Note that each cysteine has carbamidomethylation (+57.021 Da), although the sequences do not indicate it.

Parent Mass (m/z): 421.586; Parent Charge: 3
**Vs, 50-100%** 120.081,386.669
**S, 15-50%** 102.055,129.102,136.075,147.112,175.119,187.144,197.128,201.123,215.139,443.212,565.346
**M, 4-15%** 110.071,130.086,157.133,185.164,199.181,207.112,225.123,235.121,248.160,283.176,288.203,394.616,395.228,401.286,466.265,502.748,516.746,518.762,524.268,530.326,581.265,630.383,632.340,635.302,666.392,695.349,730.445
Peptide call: QLEILTPHLAK
Match confidence: 90%
Mods: none | Theoretical neutral mass: 1261.7394 Da | Matched intensity: 29% | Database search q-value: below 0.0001 | Residues whose order the peaks leave open: Q1-L5, P7-A10
Ions assigned: 147.11 is y1; 565.35 is y5; 283.18 is y5++; 666.39 is y6; 129.10 is y1-H2O; 130.09 is y1-NH3; 201.12 is y2-NH3; 225.12 is b2-NH3; 466.27 is b4-H2O; 102.06 is immonium E; 110.07 is immonium H

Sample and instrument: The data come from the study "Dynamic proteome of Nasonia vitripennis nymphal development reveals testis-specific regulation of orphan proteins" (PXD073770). Sample species: Nasonia vitripennis. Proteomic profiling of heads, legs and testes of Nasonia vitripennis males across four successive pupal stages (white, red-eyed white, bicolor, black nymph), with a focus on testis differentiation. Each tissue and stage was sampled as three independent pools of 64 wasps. The digestion used trypsin. Instrument for these spectra: Q Exactive HF.